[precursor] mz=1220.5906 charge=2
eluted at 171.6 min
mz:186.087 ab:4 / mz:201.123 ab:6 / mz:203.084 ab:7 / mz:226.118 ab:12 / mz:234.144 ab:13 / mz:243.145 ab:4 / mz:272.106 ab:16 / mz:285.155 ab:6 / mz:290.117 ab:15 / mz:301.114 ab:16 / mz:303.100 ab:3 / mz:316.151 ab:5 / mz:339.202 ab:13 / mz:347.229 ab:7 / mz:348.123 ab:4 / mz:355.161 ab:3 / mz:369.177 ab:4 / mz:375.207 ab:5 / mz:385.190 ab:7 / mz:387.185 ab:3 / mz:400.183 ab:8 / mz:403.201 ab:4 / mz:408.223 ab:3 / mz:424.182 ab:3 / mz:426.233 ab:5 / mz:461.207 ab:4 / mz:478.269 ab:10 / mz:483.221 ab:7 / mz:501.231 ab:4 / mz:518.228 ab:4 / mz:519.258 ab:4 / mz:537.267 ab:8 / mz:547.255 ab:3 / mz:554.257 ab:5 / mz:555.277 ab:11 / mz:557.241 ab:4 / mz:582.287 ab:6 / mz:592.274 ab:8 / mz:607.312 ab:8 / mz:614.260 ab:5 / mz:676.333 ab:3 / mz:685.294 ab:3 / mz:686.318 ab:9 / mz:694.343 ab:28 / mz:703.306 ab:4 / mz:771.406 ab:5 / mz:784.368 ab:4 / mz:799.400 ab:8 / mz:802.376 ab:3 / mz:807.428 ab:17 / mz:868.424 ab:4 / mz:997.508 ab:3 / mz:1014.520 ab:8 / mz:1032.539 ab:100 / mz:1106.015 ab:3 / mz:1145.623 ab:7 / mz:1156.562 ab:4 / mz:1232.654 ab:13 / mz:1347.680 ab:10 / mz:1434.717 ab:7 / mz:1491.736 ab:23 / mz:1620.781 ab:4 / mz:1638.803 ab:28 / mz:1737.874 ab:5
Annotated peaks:
* 234.144 = y2 +SK
* 347.229 = y3 +L
* 478.269 = y4 +M
* 607.312 = y5 +E
* 694.343 = y6 +S
* 807.428 = y7 +L
* 1032.539 = y9 +PQ
* 1145.623 = y10 +L
* 1232.654 = y11 +S
* 1347.680 = y12 +D
* 1434.717 = y13 +S
* 1491.736 = y14 +G
* 1638.803 = y15 +F
* 1737.874 = y16 +V
* 203.084 = b2 +MA
* 290.117 = b3 +S
* 403.201 = b4 +I
* 518.228 = b5 +D
* 703.306 = b7 +GQ
* 802.376 = b8 +V
* 676.333 = y6-H2O
* 1014.520 = y9-H2O
* 1620.781 = y15-H2O
* 272.106 = b3-H2O
* 385.190 = b4-H2O
* 557.241 = b6-H2O
* 685.294 = b7-H2O
* 784.368 = b8-H2O
* 375.207 = a4
* 186.087 = int. GQ
* 201.123 = int. SI
* 226.118 = int. PQ
* 285.155 = int. GQV
* 301.114 = int. DGQ
* 316.151 = int. SID
* 339.202 = int. LPQ
* 348.123 = int. SEM
* 387.185 = int. ASID
* 400.183 = int. DGQV
* 426.233 = int. SLPQ
* 461.207 = int. LSEM
* 555.277 = int. PQLSE
* 686.318 = int. PQLSEM
Rank 1: MASIDGQVFGSDSLPQLSEMLSK
Confidence: high
Lower-ranked matches: nothing close
Molecular formula: C104H170N26O37S2
Cleavages seen: 18 of 22
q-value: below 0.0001
Species: Chlorobaculum tepidum
Measured neutral mass: 2439.167 Da
Residues whose order the peaks leave open: M1-A2, G6-Q7, P15-Q16, S22-K23

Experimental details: Sample: Chlorobaculum tepidum TLS. The sample: material: whole cell lysate; time: 20 hours post incubation. Digested with trypsin. Note that fragmentation was by HCD.